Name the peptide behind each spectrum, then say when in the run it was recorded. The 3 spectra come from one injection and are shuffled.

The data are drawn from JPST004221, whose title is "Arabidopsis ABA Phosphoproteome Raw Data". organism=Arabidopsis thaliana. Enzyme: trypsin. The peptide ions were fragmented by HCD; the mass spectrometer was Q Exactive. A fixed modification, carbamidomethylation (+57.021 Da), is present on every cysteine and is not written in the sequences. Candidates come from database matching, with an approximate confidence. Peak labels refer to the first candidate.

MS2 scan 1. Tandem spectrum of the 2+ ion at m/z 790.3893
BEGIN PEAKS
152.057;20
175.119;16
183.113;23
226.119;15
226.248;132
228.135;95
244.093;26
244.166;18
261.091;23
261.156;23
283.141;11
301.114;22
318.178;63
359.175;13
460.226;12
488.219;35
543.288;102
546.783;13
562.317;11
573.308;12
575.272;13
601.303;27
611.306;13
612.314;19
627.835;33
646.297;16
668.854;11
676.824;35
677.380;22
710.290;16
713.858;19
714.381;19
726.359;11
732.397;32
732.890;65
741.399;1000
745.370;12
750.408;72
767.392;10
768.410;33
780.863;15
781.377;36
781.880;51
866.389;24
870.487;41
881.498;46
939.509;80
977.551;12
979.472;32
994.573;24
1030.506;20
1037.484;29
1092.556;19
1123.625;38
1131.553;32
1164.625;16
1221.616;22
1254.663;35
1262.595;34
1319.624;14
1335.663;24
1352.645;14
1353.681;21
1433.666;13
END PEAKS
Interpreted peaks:
y2 +NK	261.156
y3 +G	318.178
y5 +PQ	543.288
y6 +S[+79.9663]	710.290
y7 +R	866.389
y8 +L	979.472
y9 +I	1092.556
y9++	546.783
y10++ +E	611.306
y11 +M	1352.645
y11++	676.824
y12++ +V	726.359
b3 +GAV	228.135
b4 +M	359.175
b5 +E	488.219
b6 +I	601.303
b7 +L	714.381
b8 +R	870.487
b9 +S[+79.9663]	1037.484
b11 +PQ	1262.595
b12 +G	1319.624
b13 +N	1433.666
y6-H3PO4	612.314
y7-H3PO4	768.410
y8-H3PO4	881.498
y9-H3PO4	994.573
y10-H3PO4	1123.625
y10-H3PO4++	562.317
y11-H3PO4	1254.663
y11-H3PO4++	627.835
b9-H3PO4	939.509
b11-H3PO4	1164.625
a5	460.226
a6	573.308
precursor-H3PO4++	741.399
precursor-H2O++	781.377
precursor-NH3++	781.880
internal PQ	226.119
internal ME	261.091
internal PQG	283.141
ID: GAVMEILRS[+79.9663]PQGNK
Confidence: firm, 99%
tR = 59.6 min

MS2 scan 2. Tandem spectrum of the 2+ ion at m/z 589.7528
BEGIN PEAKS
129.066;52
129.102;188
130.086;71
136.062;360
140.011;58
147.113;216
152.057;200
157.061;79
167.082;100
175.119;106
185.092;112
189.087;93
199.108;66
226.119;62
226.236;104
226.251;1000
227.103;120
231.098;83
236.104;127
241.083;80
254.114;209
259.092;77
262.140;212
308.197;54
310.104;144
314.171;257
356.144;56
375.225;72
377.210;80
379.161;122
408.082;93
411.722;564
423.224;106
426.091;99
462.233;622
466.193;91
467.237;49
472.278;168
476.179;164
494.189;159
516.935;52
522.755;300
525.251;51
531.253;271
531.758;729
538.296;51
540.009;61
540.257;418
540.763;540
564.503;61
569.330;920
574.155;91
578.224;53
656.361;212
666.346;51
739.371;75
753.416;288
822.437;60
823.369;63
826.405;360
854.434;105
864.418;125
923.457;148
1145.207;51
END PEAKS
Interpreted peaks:
y1 +K	147.113
y2 +D	262.140
y3 +L	375.225
y4 +P	472.278
y5 +P	569.330
y6 +S	656.361
y7 +P	753.416
y7++	377.210
b2 +EE	259.092
b3 +S[+79.9663]	426.091
y1-H2O	129.102
y1-NH3	130.086
y8-H3PO4	822.437
y8-H3PO4++	411.722
b2-H2O	241.083
b3-H2O	408.082
a2	231.098
precursor-H3PO4++	540.763
internal PPL	308.197
internal PPLD	423.224
ID: EES[+79.9663]PSPPLDK
Confidence: firm, 99%
tR = 32.6 min

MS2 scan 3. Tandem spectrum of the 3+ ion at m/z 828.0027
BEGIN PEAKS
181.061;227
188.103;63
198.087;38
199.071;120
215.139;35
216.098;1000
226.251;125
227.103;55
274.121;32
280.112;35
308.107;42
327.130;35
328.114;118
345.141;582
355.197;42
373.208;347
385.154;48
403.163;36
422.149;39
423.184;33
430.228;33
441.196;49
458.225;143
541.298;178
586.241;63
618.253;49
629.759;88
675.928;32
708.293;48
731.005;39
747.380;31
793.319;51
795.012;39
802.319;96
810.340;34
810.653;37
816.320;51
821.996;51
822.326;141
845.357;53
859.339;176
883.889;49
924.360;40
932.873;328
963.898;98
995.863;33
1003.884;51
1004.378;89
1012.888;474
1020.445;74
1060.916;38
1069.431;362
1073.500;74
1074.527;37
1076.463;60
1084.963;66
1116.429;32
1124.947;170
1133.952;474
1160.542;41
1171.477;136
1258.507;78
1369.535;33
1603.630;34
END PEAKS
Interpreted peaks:
y3 +PEK	373.208
y5 +PA	541.298
y6 +S[+79.9663]	708.293
y7 +H	845.357
y7++	423.184
y10 +PND	1171.477
y10++	586.241
y11 +S	1258.507
y11++	629.759
y14 +SEE	1603.630
y14++	802.319
y15++ +N	859.339
y16++ +F	932.873
y17++ +C	1012.888
y18++ +L	1069.431
y19++ +E	1133.952
b2 +SQ	216.098
b3 +E	345.141
b4 +L	458.225
b5 +C	618.253
y3-H2O	355.197
y7-H3PO4	747.380
y10-H3PO4	1073.500
y11-H3PO4	1160.542
y12-H2O	1369.535
y14-H2O++	793.319
y16-H3PO4++	883.889
y16-NH3++	924.360
y17-H3PO4++	963.898
y17-H2O++	1003.884
y17-NH3++	1004.378
y18-H3PO4++	1020.445
y18-NH3++	1060.916
y19-H3PO4++	1084.963
y19-H2O++	1124.947
b2-H2O	198.087
b2-NH3	199.071
b3-H2O	327.130
b3-NH3	328.114
b4-NH3	441.196
a2	188.103
a4	430.228
precursor-H2O+++	821.996
precursor-NH3+++	822.326
internal PE	227.103
internal LC	274.121
internal CF-CO	280.112
internal CF	308.107
internal ELC-H2O	385.154
internal ELC	403.163
internal CFN	422.149
ID: SQELCFNSEESPNDHS[+79.9663]PAPEK
Confidence: firm, 99%
tR = 49.9 min